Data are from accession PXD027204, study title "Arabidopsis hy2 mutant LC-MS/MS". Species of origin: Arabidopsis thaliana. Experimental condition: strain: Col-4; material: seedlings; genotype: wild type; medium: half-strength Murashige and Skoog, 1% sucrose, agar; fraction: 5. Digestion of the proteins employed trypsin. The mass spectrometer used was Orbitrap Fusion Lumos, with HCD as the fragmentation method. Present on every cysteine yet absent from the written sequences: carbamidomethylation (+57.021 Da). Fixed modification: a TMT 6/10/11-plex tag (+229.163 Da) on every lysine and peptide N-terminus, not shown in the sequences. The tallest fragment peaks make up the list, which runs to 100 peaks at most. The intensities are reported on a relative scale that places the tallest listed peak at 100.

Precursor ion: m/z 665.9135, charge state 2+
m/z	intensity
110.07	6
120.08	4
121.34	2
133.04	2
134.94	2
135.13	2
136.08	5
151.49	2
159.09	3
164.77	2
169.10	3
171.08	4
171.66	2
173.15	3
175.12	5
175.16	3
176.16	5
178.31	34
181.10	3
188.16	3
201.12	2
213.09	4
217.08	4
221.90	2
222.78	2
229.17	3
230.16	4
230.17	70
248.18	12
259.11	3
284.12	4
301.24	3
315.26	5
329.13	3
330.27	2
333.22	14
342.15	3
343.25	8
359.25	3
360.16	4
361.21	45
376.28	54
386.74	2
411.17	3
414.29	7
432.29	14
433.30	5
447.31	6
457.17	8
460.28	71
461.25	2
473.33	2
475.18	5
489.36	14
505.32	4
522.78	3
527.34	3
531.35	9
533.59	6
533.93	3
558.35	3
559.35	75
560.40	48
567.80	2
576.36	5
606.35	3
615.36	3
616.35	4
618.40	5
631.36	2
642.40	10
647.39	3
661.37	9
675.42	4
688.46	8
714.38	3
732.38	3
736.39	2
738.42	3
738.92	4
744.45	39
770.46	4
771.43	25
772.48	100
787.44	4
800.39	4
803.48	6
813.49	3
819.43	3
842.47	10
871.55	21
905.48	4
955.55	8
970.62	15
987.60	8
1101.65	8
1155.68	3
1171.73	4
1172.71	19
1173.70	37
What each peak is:
* 213.09 = internal-PD
* 230.17 = tag ion
* 284.12 = internal-PDA
* 333.22 = a1
* 359.25 = y1-NH3
* 361.21 = b1
* 376.28 = y1
* 386.74 = y5²⁺
* 432.29 = a2
* 460.28 = b2
* 489.36 = y2
* 531.35 = a3
* 559.35 = b3
* 560.40 = y3
* 675.42 = y4
* 771.43 = b5
* 772.48 = y5
* 842.47 = b6
* 871.55 = y6
* 955.55 = b7
* 970.62 = y7
Suggested sequence: MVVPDALK (99%)
Modifications: only the fixed ones
Matched intensity: 59%
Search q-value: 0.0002
Another precursor seems to contribute: LAIDQALK (2+), giving b2 414.29, b4 642.40, y4 688.46, b5 770.46, y5 803.48, y7 987.60